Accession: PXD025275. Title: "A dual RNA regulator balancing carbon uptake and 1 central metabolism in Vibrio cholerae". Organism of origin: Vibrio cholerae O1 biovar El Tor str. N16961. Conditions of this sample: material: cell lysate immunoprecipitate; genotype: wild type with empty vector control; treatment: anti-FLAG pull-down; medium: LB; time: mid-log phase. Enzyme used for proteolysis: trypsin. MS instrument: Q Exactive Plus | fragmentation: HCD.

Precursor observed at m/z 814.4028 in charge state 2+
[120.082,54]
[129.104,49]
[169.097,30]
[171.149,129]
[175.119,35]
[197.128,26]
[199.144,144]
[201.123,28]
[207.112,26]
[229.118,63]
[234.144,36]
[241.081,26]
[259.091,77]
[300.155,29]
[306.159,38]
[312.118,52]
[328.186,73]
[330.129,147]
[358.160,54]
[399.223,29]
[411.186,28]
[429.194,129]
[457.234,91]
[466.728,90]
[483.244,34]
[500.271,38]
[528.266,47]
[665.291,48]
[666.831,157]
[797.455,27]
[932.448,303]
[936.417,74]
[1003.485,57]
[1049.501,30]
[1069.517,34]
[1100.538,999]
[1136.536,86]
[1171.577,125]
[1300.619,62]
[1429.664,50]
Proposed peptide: VVEEAPAPGITEEMR (0.99)
Modifications: none
Share of listed intensity explained: 78%
Bonds covered: 9 of 14
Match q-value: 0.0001
Fragment annotation: 175.119 (y1); 306.159 (y2); 665.291 (y5); 932.448 (y8); 466.728 (y8^2+); 1003.485 (y9); 1100.538 (y10); 1171.577 (y11); 1300.619 (y12); 1429.664 (y13); 199.144 (b2); 328.186 (b3); 528.266 (b5); 171.149 (a2); 500.271 (a5); 169.097 (int. AP); 201.123 (int. VE-CO); 229.118 (int. VE); 241.081 (int. EE-H2O); 259.091 (int. EE); 312.118 (int. EEA-H2O); 330.129 (int. EEA); 358.160 (int. VEE); 429.194 (int. VEEA)